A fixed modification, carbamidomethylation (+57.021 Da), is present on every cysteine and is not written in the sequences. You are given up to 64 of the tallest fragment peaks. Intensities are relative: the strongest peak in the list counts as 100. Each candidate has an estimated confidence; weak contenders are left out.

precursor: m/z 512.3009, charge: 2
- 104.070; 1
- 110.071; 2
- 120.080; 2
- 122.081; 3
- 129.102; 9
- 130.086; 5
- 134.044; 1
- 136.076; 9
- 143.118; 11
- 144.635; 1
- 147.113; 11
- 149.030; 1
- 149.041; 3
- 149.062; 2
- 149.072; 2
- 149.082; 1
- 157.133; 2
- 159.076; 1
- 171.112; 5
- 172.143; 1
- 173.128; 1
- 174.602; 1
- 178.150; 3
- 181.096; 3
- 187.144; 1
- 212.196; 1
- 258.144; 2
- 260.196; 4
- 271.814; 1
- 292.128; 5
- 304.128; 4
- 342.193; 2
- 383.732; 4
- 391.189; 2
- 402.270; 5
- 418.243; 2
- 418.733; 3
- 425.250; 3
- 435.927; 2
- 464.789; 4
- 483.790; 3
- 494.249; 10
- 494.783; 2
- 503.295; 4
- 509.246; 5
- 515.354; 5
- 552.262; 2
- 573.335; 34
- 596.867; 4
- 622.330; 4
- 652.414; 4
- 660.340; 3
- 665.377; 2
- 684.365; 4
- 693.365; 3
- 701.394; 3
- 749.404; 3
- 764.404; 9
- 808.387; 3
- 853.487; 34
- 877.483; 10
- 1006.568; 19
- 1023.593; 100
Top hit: GLSNHIAALK
Confidence in the match: 99%
Competing matches: nothing close
PTMs: none
Elemental formula: C45H78N14O13
Theoretical neutral mass: 1022.5873 Da
Precursor error: -0.0 ppm
Backbone bonds with an ion: 9 of 9
Protein match: ATPase family AAA domain-containing protein 2 (ATAD2, Q6PL18)
Residues: 430-439
Protein's organism: Homo sapiens
Stretches of unproven order: none
Labelled peaks: 1023.593 is precursor | 853.487 is y8 | 143.118 is a2 | 147.113 is y1 | 877.483 is b9 | 764.404 is b8 | 129.102 is y1-H2O | 402.270 is y4 | 509.246 is b5 | 515.354 is y5 | 130.086 is y1-NH3 | 171.112 is b2 | 260.196 is y2 | 622.330 is b6 | 383.732 is y7²⁺ | 652.414 is y6 | 503.295 is precursor-H2O²⁺ | 693.365 is b7 | 418.733 is y8-NH3²⁺ | 483.790 is y9²⁺ | 418.243 is y8-H2O²⁺ | 258.144 is b3 | 110.071 is imm(H)

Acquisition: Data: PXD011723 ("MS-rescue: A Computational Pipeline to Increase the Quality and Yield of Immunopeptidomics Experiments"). The sample derives from Homo sapiens. Sample details: strain: Jurkat; material: cells; health: T-cell acute lymphoblastic leukemia; treatment: lysis with sodium deoxycholate; dose: 0.25% (w/v); extract: HLA class I immunoprecipitation (W6/32); fraction: pooled even fractions. Proteolytic digestion was not part of the sample preparation. Source instrument: Orbitrap Fusion Lumos.